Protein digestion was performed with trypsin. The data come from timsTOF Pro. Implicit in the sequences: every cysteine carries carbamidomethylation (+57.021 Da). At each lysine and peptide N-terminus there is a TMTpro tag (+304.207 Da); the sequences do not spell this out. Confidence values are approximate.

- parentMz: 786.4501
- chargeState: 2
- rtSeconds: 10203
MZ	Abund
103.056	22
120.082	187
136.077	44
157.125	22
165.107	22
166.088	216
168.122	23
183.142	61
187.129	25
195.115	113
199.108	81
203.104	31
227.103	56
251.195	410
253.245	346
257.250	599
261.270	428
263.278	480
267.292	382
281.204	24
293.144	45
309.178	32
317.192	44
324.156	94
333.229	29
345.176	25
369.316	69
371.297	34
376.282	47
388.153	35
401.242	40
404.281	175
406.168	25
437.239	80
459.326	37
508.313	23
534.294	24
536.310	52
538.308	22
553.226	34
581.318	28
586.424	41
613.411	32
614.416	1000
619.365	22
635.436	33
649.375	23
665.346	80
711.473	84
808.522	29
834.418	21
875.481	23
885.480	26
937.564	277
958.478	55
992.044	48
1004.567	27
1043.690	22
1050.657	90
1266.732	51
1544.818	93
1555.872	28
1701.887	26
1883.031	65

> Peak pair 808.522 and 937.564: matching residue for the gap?
The difference is 129.042, which corresponds to glutamate (E), residue mass 129.043.

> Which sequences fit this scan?
#1 VPLPPELVEQF 0.98

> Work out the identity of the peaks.
b3 614.416, b6 937.564, y1 166.088, F immonium 120.082, b1 404.281, internal-PPE 324.156, b7 1050.657, b4 711.473, internal-PPELVE 665.346, internal-LPPE 437.239, y8 958.478, a1 376.282, a3 586.424, b5 808.522, y3-17 406.168, internal-PLPPE 534.294

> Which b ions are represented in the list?
b1, b3, b4, b5, b6 and b7.

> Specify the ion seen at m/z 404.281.
m/z 404.281 is identified as b1, representing the first residue (V), charge 1+.

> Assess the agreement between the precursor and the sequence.
Using the theoretical m/z of 786.4538, one obtains an error of -4.8 ppm.